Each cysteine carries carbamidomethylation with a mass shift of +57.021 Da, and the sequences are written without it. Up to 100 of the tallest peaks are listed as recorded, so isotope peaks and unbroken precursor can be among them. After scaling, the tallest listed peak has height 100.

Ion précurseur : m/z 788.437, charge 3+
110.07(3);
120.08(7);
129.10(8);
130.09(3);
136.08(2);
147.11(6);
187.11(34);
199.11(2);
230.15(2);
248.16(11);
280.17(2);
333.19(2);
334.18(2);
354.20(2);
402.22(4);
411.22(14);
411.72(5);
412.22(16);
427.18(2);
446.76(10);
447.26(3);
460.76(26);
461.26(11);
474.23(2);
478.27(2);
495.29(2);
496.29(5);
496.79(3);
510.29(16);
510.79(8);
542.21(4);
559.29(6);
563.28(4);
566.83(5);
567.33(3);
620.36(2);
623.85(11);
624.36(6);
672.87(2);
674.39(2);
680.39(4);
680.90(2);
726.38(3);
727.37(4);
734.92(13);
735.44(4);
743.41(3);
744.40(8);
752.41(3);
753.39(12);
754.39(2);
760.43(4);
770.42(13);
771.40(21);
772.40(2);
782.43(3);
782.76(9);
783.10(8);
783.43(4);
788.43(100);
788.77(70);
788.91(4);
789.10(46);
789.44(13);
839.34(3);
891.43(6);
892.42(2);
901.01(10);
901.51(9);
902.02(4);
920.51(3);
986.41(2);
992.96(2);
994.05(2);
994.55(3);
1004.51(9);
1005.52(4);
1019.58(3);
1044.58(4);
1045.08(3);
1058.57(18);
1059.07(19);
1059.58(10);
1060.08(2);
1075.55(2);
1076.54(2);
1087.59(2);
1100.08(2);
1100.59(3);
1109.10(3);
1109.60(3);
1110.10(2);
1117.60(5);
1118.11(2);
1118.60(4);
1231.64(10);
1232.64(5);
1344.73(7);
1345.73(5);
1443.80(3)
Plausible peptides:
#1 RVVQHSNVVINLIGRDWETK: 99%
Mods: none; Molecular formula: C104H171N33O30; Monoisotopic mass: 2362.2870 Da; Explained intensity: 72%; Cleavages seen: 13 of 19; Taxon: Homo sapiens; Order not shown by the fragments: R1-H5, G14-D16
Fragment matches:
788.43 → p+++
788.77 → p+++ isotope
789.10 → p+++ 2nd isotope
460.76 → b8++
1059.07 → b18++ isotope
1058.57 → b18++
510.29 → b9++
411.22 → b7++
789.44 → p+++ 3rd isotope
461.26 → b8++ isotope
248.16 → y2
623.85 → b11++
901.01 → b16++
1059.58 → b18++ 2nd isotope
1231.64 → y10
901.51 → b16++ isotope
1004.51 → y8
782.76 → p-NH3+++
129.10 → y1-H2O
783.10 → p-NH3+++ isotope
510.79 → b9++ isotope
1344.73 → y11
120.08 → b2-NH3++
891.43 → y7
624.36 → b11++ isotope
147.11 → y1
1345.73 → y11 isotope
1232.64 → y10 isotope
411.72 → b7++ isotope
1117.60 → y9
566.83 → b10++
680.39 → b12++
402.22 → b7-H2O++
1005.52 → y8 isotope
783.43 → p-NH3+++ 2nd isotope
563.28 → y4
1118.60 → y9 isotope
902.02 → b16++ 2nd isotope
1109.60 → b19++ isotope
1019.58 → b9
567.33 → b10++ isotope
130.09 → y1-NH3
994.55 → b17++ isotope
782.43 → p-H2O+++
1443.80 → y12
1109.10 → b19++
110.07 → immonium H
920.51 → b8
1100.59 → b19-H2O++ isotope
1110.10 → b19++ 2nd isotope
230.15 → y2-H2O
994.05 → b17++
680.90 → b12++ isotope
354.20 → b6++
1100.08 → b19-H2O++
672.87 → y11++
1060.08 → b18++ 3rd isotope
620.36 → b5

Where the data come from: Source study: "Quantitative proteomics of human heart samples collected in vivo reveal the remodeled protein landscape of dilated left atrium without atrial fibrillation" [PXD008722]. Species sampled: Homo sapiens. Sample details: material: right atrium biopsy; clinical group: mitral valve regurgitation; fraction: 5. Proteins were cut into peptides with trypsin. Acquisition details: instrument Q Exactive, fragmentation HCD.